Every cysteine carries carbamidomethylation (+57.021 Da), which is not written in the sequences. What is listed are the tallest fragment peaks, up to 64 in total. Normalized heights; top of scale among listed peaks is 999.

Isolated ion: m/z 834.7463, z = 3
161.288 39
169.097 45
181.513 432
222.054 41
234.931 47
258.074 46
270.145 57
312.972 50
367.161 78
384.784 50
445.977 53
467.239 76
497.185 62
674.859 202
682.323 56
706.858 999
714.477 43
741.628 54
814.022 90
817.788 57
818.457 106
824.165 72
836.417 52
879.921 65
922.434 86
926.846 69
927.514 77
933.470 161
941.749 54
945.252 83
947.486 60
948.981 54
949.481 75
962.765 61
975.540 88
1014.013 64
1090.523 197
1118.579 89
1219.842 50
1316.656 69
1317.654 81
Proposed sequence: YLINMTADPAPPGDLPAM(+15.99)TAELGK, probability 0.60
Observed mass: 2501.217 Da
Ion assignments:
  706.858 y14 2+
  674.859 y14-CH4SO 2+
  1090.523 b10
  933.470 y9
  922.434 b8
  367.161 internal-PPGD
  467.239 y9 2+
  836.417 y8

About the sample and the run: Origin (species): Chlamydomonas reinhardtii. Conditions of this sample: strain: CC-4422 (dhc1b-3, mt+); genotype: dhc1b-3 temperature-sensitive dynein-2 heavy chain mutant; material: cilia; treatment: 34 °C for 10 hours, in situ DSSO cross-linking; medium: Tris-acetate-phosphate (TAP); extract: DSSO cross-linked peptides, size exclusion chromatography fraction; fraction: SEC A4. Enzyme: trypsin. The mass spectrometer was Orbitrap Eclipse.